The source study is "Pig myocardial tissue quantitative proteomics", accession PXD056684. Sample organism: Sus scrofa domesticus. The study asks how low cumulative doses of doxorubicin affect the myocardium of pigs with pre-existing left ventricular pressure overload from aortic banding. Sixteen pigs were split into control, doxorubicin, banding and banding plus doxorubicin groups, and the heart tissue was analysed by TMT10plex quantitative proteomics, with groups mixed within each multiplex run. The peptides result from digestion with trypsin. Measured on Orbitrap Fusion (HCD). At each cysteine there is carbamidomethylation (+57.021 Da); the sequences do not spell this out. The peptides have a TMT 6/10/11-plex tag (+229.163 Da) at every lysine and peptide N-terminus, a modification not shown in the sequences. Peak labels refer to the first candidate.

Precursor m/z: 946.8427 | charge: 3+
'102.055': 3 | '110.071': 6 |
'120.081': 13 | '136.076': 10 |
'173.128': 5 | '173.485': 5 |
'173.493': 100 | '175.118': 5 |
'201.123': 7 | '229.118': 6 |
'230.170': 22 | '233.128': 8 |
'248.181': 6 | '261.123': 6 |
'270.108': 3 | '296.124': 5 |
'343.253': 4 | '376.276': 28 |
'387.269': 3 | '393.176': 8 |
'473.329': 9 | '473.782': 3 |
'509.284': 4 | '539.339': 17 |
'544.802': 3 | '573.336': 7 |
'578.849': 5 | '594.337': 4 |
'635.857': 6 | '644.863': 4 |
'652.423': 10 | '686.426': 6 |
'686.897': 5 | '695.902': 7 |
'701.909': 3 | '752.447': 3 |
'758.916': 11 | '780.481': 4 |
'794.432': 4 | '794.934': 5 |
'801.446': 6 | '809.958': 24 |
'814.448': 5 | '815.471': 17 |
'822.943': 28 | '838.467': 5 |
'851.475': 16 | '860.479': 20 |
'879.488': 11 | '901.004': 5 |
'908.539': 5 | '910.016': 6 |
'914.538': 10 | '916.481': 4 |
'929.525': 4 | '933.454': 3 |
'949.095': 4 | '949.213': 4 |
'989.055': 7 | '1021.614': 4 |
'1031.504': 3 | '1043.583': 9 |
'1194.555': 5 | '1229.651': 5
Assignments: 376.276 y1 +K, 539.339 y2 +Y, 652.423 y3 +L, 780.481 y4 +Q, 908.539 y5 +Q, 1021.614 y6 +L, 343.253 b1 +I, 686.426 b4 +TLE, 815.471 b5 +E, 914.538 b6 +V, 1043.583 b7 +E, 1229.651 b9 +GE, 102.055 E immonium, 136.076 Y immonium, 230.170 tag ion
ID: ITLEEVEGESLDLCLQQLYK (confidence 0.99)
Monoisotopic mass: 2837.5138 Da; Matched intensity: 26%; Backbone bonds with an ion: 12 of 19; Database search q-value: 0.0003; Source protein: Protein phosphatase 1E (PPM1E, I3LNY3); Measured neutral mass: 2837.506 Da; Order taken from the database: T2-E4, G8-E9, S10-C14